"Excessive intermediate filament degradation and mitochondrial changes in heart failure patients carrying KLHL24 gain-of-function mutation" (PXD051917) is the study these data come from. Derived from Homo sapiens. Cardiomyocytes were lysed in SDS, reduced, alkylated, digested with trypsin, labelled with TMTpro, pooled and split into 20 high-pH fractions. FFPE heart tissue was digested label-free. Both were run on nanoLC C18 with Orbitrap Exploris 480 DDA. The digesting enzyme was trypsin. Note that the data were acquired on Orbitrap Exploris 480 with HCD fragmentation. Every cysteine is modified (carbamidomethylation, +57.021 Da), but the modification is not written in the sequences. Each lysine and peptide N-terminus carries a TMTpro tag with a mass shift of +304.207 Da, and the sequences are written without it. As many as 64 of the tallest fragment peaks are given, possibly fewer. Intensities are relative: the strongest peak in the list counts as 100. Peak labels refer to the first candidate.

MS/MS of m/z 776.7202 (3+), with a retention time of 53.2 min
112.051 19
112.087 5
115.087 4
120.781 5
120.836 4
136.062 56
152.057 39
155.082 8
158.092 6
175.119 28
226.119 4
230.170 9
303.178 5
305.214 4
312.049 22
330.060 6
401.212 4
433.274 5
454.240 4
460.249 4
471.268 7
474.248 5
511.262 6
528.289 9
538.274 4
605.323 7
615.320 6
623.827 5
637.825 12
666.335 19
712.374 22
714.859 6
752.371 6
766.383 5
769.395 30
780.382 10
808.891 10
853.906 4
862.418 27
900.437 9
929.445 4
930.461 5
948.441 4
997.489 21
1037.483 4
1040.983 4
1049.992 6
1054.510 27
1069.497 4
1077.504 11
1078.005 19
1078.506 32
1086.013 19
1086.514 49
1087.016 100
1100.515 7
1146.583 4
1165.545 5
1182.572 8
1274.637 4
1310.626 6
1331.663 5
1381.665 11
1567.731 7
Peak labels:
ion	m/z
R-NH3 immonium	112.087
internal-GP	155.082
y(1)-NH3	158.092
y(1)	175.119
internal-GPA	226.119
y(3)	303.178
intact tag	305.214
b(5)-NH3 2+	401.212
b(1)	433.274
y(5)-NH3	454.240
y(5)	471.268
b(6) 2+	474.248
y(6)-NH3	511.262
y(6)	528.289
b(8) 2+	538.274
b(3)	605.323
y(7)	615.320
b(10) 2+	637.825
b(11) 2+	666.335
y(8)	712.374
b(12) 2+	714.859
y(9)-NH3	752.371
y(9)	769.395
b(13) 2+	780.382
b(14) 2+	808.891
y(19)-NH3 2+	853.906
y(19) 2+	862.418
y(10)	900.437
b(17) 2+	929.445
b(6)-NH3	930.461
y(21) 2+	948.441
y(11)	997.489
y(12)-NH3	1037.483
y(12)	1054.510
b(9)	1146.583
y(13)-NH3	1165.545
y(13)	1182.572
b(10)	1274.637
y(15)	1310.626
b(11)	1331.663
y(16)	1381.665
y(18)	1567.731
Peptide call: QGDRGEAGAQGPMGPSGPAGAR - 0.99
Mods: only the fixed ones; Molecular formula: C88[13C]7H155N31[15N]2O33S; Share of listed intensity explained: 47%; Bonds covered: 17 of 21; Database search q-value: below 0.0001; Organism: Homo sapiens; Precursor neutral mass: 2327.139 Da